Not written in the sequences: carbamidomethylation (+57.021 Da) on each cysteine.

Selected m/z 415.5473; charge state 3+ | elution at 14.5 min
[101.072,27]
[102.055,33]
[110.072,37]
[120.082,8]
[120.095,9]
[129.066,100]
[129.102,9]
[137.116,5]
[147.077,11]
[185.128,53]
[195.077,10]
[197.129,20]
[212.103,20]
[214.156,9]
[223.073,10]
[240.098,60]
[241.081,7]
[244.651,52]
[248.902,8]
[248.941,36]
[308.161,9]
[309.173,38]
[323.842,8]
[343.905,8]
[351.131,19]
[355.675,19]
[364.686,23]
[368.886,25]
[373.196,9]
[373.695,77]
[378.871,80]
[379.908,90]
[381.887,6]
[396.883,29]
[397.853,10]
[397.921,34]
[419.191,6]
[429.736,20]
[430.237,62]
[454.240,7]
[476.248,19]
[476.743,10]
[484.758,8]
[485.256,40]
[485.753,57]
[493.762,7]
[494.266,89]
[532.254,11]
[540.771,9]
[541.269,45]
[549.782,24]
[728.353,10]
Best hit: EQQIEEHR(+10.01)R(+10.01) [secure, 99%]
Formula: C37[13C]12H81N11[15N]8O18 | Monoisotopic mass: 1243.6172 Da | Matched intensity: 47% | Bond coverage: 6 of 8 | Measured neutral mass: 1243.620 Da
Matched peaks: imm Q at 101.072; a1 at 102.055; imm H at 110.072; y1 at 185.128; b2-H2O at 240.098; b2-NH3 at 241.081; y3++ at 244.651; y4++ at 309.173; y5-H2O++ at 364.686; y5++ at 373.695; y6++ at 430.237; y7-H2O++ at 485.256; y7-NH3++ at 485.753; y7++ at 494.266; y8-NH3++ at 549.782

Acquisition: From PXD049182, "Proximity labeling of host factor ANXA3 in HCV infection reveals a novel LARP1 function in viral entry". Sample conditions: organism: Homo sapiens; hepatitis C virus; strain: Huh7.5; material: cell lysate streptavidin pull-down; extract: biotinylated proteins, streptavidin enrichment, in-gel trypsin digest. Proteins were cut into peptides with trypsin. Fragmentation was carried out by HCD, with Q Exactive as the instrument.